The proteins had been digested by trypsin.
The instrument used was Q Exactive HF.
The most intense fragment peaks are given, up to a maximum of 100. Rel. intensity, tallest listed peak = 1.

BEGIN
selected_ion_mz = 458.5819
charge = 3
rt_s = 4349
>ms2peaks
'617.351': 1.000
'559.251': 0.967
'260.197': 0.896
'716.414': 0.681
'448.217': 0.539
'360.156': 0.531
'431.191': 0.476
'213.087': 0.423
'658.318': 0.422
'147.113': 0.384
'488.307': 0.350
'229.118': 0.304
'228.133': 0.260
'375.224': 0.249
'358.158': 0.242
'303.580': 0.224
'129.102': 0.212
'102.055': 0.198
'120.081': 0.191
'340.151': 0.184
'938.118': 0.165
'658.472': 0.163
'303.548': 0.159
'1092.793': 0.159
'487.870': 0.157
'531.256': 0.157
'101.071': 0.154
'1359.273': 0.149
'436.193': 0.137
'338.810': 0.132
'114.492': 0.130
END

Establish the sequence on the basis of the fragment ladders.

The precursor ion (m/z 458.5819, charge 3+) has a neutral mass of 1372.724 Da.

Series: y; read from: C-terminus; start: water plus a proton (19.018):
y1 147.113: +128.095 = K
y2 260.197: +113.084 = L/I
y3 375.224: +115.027 = D
y4 488.307: +113.083 = L/I
y5 617.351: +129.044 = E
y6 716.414: +99.063 = V
Subtracting the last y ion from MH+: 657.32 = an unassigned stretch

b ions, from the N-terminus, starting at a proton (1.007):
b2 213.087: +212.080 = a mass that would fit D + P
b3 360.156: +147.069 = F
b4 431.191: +71.035 = A
b5 559.251: +128.060 = Q
b6 658.318: +99.067 = V

The steps fix [212.080]FAQVVELDLK, where a mass stands for residues that they leave open. Read L as L or I.

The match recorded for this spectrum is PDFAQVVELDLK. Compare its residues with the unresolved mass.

- PD: calculated 212.080, observed 212.080
Its calculated mass is 1372.724 Da, and the precursor gives 1372.724.

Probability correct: 0.99
Matched peaks: 101.071 (imm Q), 102.055 (imm E), 120.081 (imm F), 129.102 (y1-H2O), 147.113 (y1), 213.087 (b2), 228.133 (int(QV)), 229.118 (int(VE)), 260.197 (y2), 360.156 (b3), 375.224 (y3), 431.191 (b4), 488.307 (y4), 531.256 (a5), 559.251 (b5), 617.351 (y5), 658.318 (b6), 716.414 (y6)